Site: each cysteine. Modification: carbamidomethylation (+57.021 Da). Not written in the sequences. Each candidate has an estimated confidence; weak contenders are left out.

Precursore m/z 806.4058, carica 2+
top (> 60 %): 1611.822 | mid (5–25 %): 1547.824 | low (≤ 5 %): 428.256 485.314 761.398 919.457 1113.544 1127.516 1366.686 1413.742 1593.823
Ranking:
  VVQTAGHSAM(+15.99)EPGIAK (probable, 90%)
Formula: C68H114N20O23S; Share of listed intensity explained: 85%
Fragment matches:
- 428.256: b4
- 485.314: y5
- 761.398: y7
- 919.457: y9
- 1113.544: y11
- 1127.516: b11
- 1611.822: parent

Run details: Organism: Phytophthora nicotianae. Conditions of this sample: material: zoospore flagella membrane fraction; time: zoospore stage; medium: V8 liquid medium, then 2% water agar for 7 days, zoospores released in water; extract: membrane-enriched (Mem-PER), SDS-PAGE gel band in-gel tryptic digest. Peptides were produced with trypsin as the protease. Analysis was carried out on timsTOF Pro.